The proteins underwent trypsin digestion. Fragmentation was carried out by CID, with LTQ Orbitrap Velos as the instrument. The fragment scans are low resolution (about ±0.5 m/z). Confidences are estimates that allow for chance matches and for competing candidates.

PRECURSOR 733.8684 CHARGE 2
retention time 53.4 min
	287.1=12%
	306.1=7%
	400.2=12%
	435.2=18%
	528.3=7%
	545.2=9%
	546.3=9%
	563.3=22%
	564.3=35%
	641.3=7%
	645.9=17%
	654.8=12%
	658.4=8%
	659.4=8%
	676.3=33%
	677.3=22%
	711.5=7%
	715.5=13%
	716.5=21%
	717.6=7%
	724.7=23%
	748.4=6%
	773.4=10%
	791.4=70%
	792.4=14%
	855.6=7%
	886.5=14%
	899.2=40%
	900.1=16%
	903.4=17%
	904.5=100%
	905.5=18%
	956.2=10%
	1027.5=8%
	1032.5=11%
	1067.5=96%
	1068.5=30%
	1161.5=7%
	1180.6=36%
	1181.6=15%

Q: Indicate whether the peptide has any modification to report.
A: No, there is none to report.

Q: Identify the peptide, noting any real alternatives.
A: TGQLYLNIEEMR
Match confidence: high, 99%

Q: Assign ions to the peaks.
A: 904.5 is y7+; 1067.5 is y8+; 791.4 is y6+; 1180.6 is y9+; 564.3 is y4+; 676.3 is b6+; 1068.5 is y8+ M+1; 724.7 is precursor-H2O++; 677.3 is y5+; 563.3 is b5+; 905.5 is y7+ M+1; 435.2 is y3+; 645.9 is y10-H2O++; 903.4 is b8+; 1181.6 is y9+ M+1; 792.4 is y6+ M+1; 886.5 is b8-NH3+ or y7-H2O+; 287.1 is b3+; 400.2 is b4+; 654.8 is y10++; 1032.5 is b9+; 773.4 is b7-NH3+ or y6-H2O+; 545.2 is b5-H2O+; 658.4 is b6-H2O+; 306.1 is y2+; 1161.5 is b10+

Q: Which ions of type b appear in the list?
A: b3, b4, b5, b6, b8, b9 and b10.

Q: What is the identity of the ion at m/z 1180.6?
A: You are looking at y9+ at m/z 1180.6, which corresponds to the last 9 residues (LYLNIEEMR), charge 1+.

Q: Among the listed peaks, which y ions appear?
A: y2, y3, y4, y5, y6, y7, y8, y9 and y10.